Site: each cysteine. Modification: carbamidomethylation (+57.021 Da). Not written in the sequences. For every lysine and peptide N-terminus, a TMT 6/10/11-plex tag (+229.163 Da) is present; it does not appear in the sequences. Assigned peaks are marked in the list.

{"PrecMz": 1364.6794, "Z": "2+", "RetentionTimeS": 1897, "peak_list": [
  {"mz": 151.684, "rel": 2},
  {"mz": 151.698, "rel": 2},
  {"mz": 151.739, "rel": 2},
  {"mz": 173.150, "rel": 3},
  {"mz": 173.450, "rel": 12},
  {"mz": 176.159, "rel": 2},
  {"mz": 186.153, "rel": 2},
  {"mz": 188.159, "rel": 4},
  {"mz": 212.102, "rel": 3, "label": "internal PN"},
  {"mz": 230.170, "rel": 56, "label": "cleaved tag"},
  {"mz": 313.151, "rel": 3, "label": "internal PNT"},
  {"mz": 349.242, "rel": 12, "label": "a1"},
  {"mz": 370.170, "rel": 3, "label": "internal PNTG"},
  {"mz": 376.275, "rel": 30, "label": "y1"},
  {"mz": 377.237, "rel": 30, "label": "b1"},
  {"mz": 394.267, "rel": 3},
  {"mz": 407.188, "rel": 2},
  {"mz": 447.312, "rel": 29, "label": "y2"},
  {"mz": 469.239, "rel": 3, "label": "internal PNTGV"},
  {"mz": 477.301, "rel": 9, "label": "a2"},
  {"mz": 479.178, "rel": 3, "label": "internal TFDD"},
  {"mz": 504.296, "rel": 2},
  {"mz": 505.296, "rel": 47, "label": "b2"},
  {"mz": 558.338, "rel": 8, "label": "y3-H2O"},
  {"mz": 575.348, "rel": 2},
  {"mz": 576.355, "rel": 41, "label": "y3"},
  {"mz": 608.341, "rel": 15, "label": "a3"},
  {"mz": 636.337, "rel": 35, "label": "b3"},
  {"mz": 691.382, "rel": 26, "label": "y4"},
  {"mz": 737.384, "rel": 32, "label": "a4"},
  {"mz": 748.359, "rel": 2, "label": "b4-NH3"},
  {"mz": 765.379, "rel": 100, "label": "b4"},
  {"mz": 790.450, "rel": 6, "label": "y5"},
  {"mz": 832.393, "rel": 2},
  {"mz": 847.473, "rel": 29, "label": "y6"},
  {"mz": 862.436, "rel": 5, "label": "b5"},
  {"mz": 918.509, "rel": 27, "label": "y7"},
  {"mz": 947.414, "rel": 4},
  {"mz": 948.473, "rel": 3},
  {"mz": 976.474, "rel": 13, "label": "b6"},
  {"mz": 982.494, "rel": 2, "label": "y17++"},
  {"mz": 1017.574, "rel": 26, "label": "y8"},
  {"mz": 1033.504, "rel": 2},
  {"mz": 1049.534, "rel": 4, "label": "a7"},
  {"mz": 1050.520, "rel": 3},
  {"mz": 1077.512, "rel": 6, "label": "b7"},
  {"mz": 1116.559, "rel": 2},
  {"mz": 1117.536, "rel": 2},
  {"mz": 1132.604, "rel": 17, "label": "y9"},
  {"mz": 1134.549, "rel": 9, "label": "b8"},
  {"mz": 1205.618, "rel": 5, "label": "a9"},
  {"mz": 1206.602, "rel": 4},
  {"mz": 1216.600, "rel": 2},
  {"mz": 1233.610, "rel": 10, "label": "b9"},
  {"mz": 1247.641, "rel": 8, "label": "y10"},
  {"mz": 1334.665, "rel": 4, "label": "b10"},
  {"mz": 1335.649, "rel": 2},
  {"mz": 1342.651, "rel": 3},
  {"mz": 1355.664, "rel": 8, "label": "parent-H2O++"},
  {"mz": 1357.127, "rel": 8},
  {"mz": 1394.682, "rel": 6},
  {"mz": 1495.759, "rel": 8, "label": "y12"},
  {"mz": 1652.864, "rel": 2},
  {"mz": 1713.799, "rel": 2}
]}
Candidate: FQMEPNTGVTFDDVAGVDEAK
Probability correct: 0.99
Other contenders: none close
PTMs: only the fixed ones
Formula: C114[13C]8H188N26[15N]2O40S
Error: -0.9 ppm
Matched intensity: 89%
Precursor neutral mass: 2727.344 Da
Order not shown by the fragments: none

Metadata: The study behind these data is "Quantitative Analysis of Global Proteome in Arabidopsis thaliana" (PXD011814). organism=Arabidopsis thaliana. Experimental condition: material: seedling. The digest was prepared with trypsin. Tandem mass spectra were obtained on Q Exactive by means of HCD fragmentation.